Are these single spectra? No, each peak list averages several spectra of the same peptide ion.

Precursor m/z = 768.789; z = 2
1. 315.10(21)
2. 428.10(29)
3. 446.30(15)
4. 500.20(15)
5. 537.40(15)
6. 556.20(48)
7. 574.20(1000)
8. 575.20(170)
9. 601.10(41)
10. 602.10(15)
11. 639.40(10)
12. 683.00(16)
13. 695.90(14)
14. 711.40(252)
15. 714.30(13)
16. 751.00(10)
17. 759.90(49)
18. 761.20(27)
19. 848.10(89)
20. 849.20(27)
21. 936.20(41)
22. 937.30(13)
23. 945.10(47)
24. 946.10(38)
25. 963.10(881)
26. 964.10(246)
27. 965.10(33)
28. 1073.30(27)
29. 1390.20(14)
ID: DGC[+57.0215]MHC[+57.0215]SDPGC[+57.0215]LK
Chance of being right: 99%
PTMs: carbamidomethylation on C3, carbamidomethylation on C6 and carbamidomethylation on C11
Molecular formula: C58H93N19O22S4
Share of listed intensity explained: 93%
Cleavages seen: 6 of 12
Protein: Formate dehydrogenase-O iron-sulfur subunit (fdoH, P0AAJ5)
Location: 98-110
Residues the ladder does not order: G2-M4, P9-K13
Marked peaks: 315.10 b3-H2O+; 556.20 y5-H2O+; 574.20 y5+; 575.20 y5+ M+1; 601.10 b5+; 602.10 b5+ M+1; 711.40 y12++; 759.90 precursor-H2O++; 761.20 b6+; 848.10 b7+; 849.20 b7+ M+1; 936.20 y8+; 937.30 y8+ M+1; 945.10 b8-H2O+; 963.10 b8+; 964.10 b8+ M+1; 1073.30 y9+

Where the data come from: The sample is from Escherichia coli. Method used for fragmentation: CID. Low-resolution MS/MS; allow 0.5 m/z on fragment masses.